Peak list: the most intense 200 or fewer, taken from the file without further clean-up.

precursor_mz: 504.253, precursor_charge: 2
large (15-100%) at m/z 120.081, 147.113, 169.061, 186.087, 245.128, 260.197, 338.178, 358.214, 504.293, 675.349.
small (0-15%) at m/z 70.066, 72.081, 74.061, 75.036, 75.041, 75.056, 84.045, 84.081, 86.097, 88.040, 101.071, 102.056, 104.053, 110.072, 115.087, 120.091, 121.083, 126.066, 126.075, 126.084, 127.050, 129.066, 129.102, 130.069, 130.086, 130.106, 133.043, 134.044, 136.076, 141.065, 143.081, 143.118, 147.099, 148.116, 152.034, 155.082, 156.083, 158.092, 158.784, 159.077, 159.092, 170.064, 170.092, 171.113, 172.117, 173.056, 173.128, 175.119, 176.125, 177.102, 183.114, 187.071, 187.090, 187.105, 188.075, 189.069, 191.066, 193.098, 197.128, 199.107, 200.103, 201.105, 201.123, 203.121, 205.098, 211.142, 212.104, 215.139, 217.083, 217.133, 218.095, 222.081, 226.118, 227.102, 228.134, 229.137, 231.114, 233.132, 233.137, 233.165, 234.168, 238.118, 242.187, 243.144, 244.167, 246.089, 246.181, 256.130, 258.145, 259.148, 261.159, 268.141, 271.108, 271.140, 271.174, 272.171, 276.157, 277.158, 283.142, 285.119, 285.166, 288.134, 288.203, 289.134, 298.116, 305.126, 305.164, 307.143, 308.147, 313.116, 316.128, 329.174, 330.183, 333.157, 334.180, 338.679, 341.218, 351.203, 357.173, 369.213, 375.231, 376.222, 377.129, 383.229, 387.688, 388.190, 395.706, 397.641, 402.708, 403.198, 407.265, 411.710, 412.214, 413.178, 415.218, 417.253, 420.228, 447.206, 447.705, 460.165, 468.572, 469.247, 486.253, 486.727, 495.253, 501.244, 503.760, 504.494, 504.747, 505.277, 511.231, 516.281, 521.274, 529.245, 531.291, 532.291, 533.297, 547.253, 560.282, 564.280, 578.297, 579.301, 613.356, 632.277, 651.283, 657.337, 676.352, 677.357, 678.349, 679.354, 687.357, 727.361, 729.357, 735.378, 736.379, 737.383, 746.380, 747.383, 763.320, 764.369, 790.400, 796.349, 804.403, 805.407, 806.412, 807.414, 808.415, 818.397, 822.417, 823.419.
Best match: GQFPGTLC[+57.0215]K, 0.99
Molecular formula: C44H70N12O13S
Calculated monoisotopic mass: 1006.4906 Da
Intensity explained: 52%
Bonds covered: 7 of 8
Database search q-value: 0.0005
Source protein: Chitin-binding type-2 domain-containing protein (PSYICH_LOCUS13953, A0A9P0GF50)
Taxon: Psylliodes chrysocephalus
Peak annotations: 70.066 is Imm-P | 74.061 is Imm-T | 84.045 is Imm-Q-NH3 | 84.081 is Imm-K-NH3 | 86.097 is Imm-L/I | 101.071 is Imm-Q | 120.081 is Imm-F | 121.083 is Imm-F isotope | 129.102 is y1-H2O | 130.086 is y1-NH3 | 130.106 is y1-H2O isotope | 133.043 is Imm-C(cam) | 141.065 is GT-H2O internal | 147.113 is y1 | 148.116 is y1 isotope | 155.082 is PG internal | 156.083 is PG internal isotope | 158.092 is a2 | 159.077 is GT internal | 169.061 is b2-NH3 | 170.064 is b2-NH3 isotope | 186.087 is b2 | 187.090 is b2 isotope | 197.128 is TL-H2O internal | 215.139 is TL internal | 217.133 is FP-CO internal | 238.118 is PGT-H2O internal | 245.128 is FP internal | 256.130 is PGT internal | 289.134 is y2-H2O | 305.164 is a3 | 307.143 is y2 | 308.147 is y2 isotope | 316.128 is b3-NH3 | 329.174 is y6-H2O(2+) | 333.157 is b3 | 338.178 is y6(2+) | 338.679 is y6(2+) isotope | 369.213 is PGTL internal | 402.708 is y7-H2O(2+) | 403.198 is y3-NH3 | 411.710 is y7(2+) | 412.214 is y7(2+) isotope | 413.178 is b4-NH3 | 420.228 is y3 | 521.274 is y4 | 529.245 is PGTLC[+57.0215] internal | 560.282 is y5-H2O | 578.297 is y5 | 579.301 is y5 isotope | 657.337 is y6-H2O | 675.349 is y6 | 676.352 is y6 isotope | 677.357 is y6 2nd isotope | 804.403 is y7-H2O | 805.407 is y7-H2O isotope | 822.417 is y7 | 823.419 is y7 isotope

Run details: The sample analysed here came from Psylliodes chrysocephalus. Sample details: material: whole body, adult females (pool of 4). Proteolysis: trypsin. Mass spectrometer: Q Exactive. Fragmentation method: HCD.